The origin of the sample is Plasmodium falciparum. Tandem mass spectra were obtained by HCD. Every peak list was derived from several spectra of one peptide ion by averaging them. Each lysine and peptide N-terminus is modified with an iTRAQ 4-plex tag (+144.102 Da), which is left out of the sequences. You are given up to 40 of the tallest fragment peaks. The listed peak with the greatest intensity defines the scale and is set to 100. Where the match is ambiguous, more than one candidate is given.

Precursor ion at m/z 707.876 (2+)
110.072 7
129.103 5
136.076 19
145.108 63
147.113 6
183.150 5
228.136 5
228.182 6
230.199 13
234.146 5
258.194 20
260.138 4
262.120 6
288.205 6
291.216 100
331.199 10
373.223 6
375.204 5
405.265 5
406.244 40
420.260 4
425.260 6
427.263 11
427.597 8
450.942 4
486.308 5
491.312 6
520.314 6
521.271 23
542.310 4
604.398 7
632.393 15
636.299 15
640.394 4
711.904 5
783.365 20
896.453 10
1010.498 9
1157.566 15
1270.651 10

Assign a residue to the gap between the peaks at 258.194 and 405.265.
The interval measures 147.071 and matches phenylalanine (F), residue mass 147.068.

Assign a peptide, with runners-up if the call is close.
IFNLFDDDK (confidence 99%)

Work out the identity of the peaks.
tag ion: 145.108
internal-NL: 228.136
a1+: 230.199
b1+: 258.194
internal-FN: 262.120
y1+: 291.216
internal-FNL: 375.204
b2+: 405.265
y2+: 406.244
a3+: 491.312
y3+: 521.271
a4+: 604.398
b4+: 632.393
y4+: 636.299
y5+: 783.365
y6+: 896.453
y7+: 1010.498
y8+: 1157.566

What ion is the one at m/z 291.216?
The ion y1+ gives the peak at m/z 291.216; it corresponds to the last residue (K), charge 1+.

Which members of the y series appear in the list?
y1, y2, y3, y4, y5, y6, y7 and y8.